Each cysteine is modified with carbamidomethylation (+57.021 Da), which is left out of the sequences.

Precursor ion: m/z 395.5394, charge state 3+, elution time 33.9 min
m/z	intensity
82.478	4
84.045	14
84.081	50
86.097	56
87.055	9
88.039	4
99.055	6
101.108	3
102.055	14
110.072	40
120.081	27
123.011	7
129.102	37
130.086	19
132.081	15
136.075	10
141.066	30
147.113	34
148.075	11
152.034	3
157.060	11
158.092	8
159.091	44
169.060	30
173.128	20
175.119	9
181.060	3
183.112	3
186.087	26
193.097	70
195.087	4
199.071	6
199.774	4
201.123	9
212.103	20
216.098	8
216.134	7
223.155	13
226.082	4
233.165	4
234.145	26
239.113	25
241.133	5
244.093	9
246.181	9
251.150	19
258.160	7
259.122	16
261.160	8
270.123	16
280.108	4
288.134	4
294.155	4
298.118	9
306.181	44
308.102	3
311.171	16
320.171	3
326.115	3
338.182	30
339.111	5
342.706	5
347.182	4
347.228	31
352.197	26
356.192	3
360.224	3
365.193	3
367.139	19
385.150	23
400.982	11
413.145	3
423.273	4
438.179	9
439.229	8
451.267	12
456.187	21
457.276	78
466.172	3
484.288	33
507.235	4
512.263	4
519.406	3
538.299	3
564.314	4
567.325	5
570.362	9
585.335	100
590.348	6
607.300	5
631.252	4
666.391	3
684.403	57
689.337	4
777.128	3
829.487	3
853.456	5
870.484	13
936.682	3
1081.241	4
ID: ANEWVTHISK
Confidence in the match: near certain, 99%
Other possibilities: none in contention
Modifications: none; Monoisotopic mass: 1183.5986 Da; Intensity explained: 50%; Taxon: Schistosoma mansoni; Neutral mass: 1183.596 Da
Matched peaks:
ion	m/z
y5	585.335
y6	684.403
L/I immonium	86.097
K-NH3 immonium	84.081
W immonium	159.091
H immonium	110.072
y1-H2O	129.102
y1	147.113
y4	484.288
y3	347.228
internal VTH	338.182
b2-NH3	169.060
y2	234.145
b2	186.087
internal THI	352.197
y1-NH3	130.086
E immonium	102.055
E-H2O immonium	84.045
y7	870.484
internal VTHI	451.267
N immonium	87.055
internal THIS	439.229
a2	158.092
y2-H2O	216.134
y7-NH3	853.456
y6²⁺	342.706
y5-H2O	567.325
y6-H2O	666.391
internal VTH-H2O	320.171
K immonium	101.108

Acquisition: Derived from Schistosoma mansoni. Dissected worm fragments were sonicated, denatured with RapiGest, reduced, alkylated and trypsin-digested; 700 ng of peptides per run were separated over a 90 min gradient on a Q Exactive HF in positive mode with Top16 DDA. Recorded for this sample: material: esophageal fragment of adult worm; time: adult, 45 days after mouse infection. Proteolysis was carried out with trypsin. Data acquired on Q Exactive HF.